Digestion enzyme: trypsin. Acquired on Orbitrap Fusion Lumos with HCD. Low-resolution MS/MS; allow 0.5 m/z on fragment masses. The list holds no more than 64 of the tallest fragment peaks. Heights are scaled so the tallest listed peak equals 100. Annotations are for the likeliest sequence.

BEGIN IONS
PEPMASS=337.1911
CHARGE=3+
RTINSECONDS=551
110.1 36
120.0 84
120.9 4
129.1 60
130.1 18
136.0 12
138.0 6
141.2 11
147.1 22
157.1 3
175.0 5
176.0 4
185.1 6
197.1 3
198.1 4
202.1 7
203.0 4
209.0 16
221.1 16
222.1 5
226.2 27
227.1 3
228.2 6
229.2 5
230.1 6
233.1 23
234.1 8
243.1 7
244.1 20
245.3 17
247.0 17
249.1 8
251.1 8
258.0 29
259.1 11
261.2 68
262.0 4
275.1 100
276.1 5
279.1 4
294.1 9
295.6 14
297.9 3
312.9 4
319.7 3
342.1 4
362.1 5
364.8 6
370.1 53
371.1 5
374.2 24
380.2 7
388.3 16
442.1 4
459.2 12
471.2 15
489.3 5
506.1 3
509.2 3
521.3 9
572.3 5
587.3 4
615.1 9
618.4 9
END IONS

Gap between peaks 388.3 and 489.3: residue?
Peak-to-peak difference 101.0; matches threonine (T), residue mass 101.0.

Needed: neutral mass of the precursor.
M = (m/z − 1.00728) × 3 = 1008.551 Da.

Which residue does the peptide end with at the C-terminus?
K, lysine.

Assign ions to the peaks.
| m/z | ion |
|---|---|
| 147.1 | y1+ +K |
| 261.2 | y2+ +N |
| 374.2 | y3+ +I |
| 521.3 | y4+ +F |
| 275.1 | b2+ +HH |
| 388.3 | b3+ +I |
| 489.3 | b4+ +T |
| 129.1 | y1-H2O+ |
| 243.1 | y2-H2O+ |
| 370.1 | b3-H2O+ |
| 247.0 | a2+ |
| 110.1 | imm(H) |
| 120.0 | imm(F) |
| 371.1 | b3-H2O+ isotope |

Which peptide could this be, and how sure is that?
HHITFINK, probability 99%

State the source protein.
Titin (TTN, Q8WZ42), residues 7618 to 7625.

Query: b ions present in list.
b2, b3 and b4.

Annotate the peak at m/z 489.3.
You are looking at b4+ at m/z 489.3, which corresponds to the first 4 residues (HHIT), charge 1+.

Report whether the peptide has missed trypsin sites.
No missed sites.